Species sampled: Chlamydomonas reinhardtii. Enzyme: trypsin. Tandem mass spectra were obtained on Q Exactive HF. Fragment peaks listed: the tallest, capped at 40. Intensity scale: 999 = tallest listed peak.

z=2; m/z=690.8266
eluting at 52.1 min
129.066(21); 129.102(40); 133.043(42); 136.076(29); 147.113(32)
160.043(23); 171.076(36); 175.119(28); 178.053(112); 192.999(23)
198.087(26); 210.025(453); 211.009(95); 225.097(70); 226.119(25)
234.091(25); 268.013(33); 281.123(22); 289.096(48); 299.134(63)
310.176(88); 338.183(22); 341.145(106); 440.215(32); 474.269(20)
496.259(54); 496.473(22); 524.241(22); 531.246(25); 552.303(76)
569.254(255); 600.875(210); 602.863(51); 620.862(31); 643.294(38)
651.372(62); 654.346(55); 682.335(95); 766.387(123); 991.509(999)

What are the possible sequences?
GAC(cam)TPQDVEIYK, near certain

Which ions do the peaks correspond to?
- y8, 991.509
- internal PQDVE, 569.254
- internal PQD, 341.145
- y2, 310.176
- y4, 552.303
- y5, 651.372
- y8^2, 496.259
- b3, 289.096
- C(cam) immonium, 133.043
- y1-H2O, 129.102
- y1, 147.113
- internal PQDV, 440.215
- Y immonium, 136.076
- internal PQ, 226.119
- b2, 129.066